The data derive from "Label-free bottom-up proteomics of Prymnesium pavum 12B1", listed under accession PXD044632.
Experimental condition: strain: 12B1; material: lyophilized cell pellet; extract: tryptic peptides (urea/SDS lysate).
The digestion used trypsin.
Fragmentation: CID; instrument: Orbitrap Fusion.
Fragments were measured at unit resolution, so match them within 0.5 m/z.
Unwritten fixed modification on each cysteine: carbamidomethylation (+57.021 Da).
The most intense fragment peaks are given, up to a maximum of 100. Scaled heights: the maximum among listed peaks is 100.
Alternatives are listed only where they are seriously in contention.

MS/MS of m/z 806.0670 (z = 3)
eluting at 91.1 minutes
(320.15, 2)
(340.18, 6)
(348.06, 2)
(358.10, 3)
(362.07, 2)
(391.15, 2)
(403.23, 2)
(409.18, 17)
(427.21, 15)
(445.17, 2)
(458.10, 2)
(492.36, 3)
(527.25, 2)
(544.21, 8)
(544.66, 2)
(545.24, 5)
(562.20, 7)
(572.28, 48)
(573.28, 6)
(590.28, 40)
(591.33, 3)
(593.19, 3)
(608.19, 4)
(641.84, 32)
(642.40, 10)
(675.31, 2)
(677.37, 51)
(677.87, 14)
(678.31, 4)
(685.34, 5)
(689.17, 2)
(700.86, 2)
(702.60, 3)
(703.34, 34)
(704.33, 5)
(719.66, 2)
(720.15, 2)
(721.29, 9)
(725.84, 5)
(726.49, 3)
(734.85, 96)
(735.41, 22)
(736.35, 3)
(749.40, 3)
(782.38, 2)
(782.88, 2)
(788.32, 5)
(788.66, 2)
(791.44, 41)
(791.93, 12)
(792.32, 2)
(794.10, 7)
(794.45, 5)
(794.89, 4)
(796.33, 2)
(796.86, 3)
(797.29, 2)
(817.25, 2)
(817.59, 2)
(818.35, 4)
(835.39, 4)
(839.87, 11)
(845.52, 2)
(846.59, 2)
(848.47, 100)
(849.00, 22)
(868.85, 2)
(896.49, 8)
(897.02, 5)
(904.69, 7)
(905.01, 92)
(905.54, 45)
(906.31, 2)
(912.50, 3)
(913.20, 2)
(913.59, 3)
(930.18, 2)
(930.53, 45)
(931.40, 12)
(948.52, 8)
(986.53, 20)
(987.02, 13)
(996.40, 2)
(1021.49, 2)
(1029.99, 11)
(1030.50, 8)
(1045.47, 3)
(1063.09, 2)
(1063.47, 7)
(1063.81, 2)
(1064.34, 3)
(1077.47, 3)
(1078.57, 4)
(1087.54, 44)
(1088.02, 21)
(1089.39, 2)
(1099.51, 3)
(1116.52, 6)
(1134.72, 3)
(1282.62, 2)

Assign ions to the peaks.
y(3) +IDR at 403.23; y(11) at 1282.62; y(11)++ at 641.84; y(12)++ +A at 677.37; y(13)++ +D at 734.85; y(14)++ +I at 791.44; y(15)++ +N at 848.47; y(16)++ +L at 905.01; y(17)++ +Y at 986.53; y(18)++ +S at 1029.99; y(19)++ +D at 1087.54; b(3) +ELD at 358.10; b(4) +S at 445.17; b(5) +Y at 608.19; b(6) +L at 721.29; b(7) +N at 835.39; b(8) +I at 948.52; b(9) +D at 1063.47; b(3)-H2O at 340.18; b(4)-H2O at 427.21; b(5)-H2O at 590.28; b(6)-H2O at 703.34; b(7)-NH3 at 818.35; b(8)-H2O at 930.53; b(9)-H2O at 1045.47; y(15)-H2O++ or y(15)-NH3++ at 839.87; b(5)-H2O isotope at 591.33; b(6)-H2O isotope at 704.33; b(8)-H2O isotope at 931.40

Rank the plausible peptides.
ELDSYLNIDAPTTHTTQLIDR
Chance of being right: 0.99
Lower-ranked matches: none close

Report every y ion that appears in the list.
y3, y11, y12, y13, y14, y15, y16, y17, y18 and y19.

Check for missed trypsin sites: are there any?
Zero missed sites.